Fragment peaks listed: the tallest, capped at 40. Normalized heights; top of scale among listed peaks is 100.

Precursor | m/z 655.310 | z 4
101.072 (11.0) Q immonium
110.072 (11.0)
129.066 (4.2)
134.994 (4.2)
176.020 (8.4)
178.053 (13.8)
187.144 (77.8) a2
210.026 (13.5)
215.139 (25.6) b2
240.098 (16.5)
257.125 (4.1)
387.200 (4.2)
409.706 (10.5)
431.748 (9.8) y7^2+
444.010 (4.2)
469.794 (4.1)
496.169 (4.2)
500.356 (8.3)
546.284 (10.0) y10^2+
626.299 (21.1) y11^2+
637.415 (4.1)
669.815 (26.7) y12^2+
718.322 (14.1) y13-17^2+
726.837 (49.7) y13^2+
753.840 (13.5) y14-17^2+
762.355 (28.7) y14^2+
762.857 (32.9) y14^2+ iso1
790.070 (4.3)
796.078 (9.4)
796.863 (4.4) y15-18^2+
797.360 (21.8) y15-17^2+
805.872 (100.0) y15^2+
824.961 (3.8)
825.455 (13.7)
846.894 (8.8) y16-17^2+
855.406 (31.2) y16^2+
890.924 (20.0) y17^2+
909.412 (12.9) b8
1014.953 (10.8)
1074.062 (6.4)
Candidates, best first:
  ITTFQSC(cam)AVSANSC(cam)GGDDRFLVGR [0.90]
Modifications: carbamidomethylation on C7 and carbamidomethylation on C14
Formula: C108H172N34O38S2
Explained intensity: 76%
Backbone bonds with an ion: 10 of 23
Protein: Homeobox protein Hox-A1 (HOXA1, P49639)
Organism: Homo sapiens
Precursor neutral mass: 2617.211 Da

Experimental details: Origin (species): Homo sapiens. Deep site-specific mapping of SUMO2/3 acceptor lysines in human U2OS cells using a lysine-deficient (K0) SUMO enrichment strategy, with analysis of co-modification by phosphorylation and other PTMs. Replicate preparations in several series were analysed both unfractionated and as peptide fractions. Sample details: strain: U2OS; material: cells; method: Q Exactive HF; fraction: F5. Protease used: trypsin. Fragmentation method: HCD.